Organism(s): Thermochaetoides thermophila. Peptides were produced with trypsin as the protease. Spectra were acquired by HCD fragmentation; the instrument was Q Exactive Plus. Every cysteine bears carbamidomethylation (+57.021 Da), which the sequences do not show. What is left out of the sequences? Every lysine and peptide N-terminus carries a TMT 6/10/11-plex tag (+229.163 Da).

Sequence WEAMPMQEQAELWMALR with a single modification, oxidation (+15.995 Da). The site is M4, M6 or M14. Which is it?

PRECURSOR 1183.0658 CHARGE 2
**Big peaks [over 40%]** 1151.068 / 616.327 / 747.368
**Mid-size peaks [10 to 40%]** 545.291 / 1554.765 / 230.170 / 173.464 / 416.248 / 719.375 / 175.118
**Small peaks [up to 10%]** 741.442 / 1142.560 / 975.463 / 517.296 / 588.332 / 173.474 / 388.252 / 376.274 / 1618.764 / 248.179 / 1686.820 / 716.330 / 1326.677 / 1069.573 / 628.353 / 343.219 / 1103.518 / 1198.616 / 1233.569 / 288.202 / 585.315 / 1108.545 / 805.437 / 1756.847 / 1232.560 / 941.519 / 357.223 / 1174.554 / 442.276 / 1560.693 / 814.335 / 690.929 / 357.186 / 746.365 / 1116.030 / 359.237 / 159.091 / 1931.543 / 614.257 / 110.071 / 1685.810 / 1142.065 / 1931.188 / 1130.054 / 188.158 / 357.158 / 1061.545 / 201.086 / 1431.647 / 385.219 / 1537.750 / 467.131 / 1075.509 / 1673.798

Looking at y6+ at 805.437, b7+ at 1103.518 and b8+ at 1232.560, the match is with M14, not with M6. Looking at b4+ at 747.368, b7+ at 1103.518 and y13+ at 1618.764, the match is with M14, not with M4. The modification is on M14: WEAMPMQEQAELWM[+15.9949]ALR.

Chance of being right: 0.99
Annotated peaks:
159.09 → imm W
175.12 → y1+
201.09 → int EA
230.17 → tag ion
288.20 → y2+
357.16 → int PMQ
359.24 → y3+
388.25 → a1+
416.25 → b1+
442.28 → y4-CH4SO+
517.30 → a2+
545.29 → b2+
588.33 → a3+
614.26 → int PMQEQ
616.33 → b3+
628.35 → y5-CH4SO+
719.38 → a4+
741.44 → y6-CH4SO+
747.37 → b4+
805.44 → y6+
941.52 → y8-CH4SO+
975.46 → b6+
1069.57 → y9-CH4SO+
1103.52 → b7+
1151.07 → precursor-CH4SO++
1174.55 → precursor-NH3++
1198.62 → y10-CH4SO+
1232.56 → b8+
1233.57 → b8+ iso1
1326.68 → y11-CH4SO+
1431.65 → b10+
1554.77 → y13-CH4SO+
1560.69 → b11+
1618.76 → y13+
1685.81 → y14-CH4SO+
1686.82 → y14-CH4SO+ iso1
1756.85 → y15-CH4SO+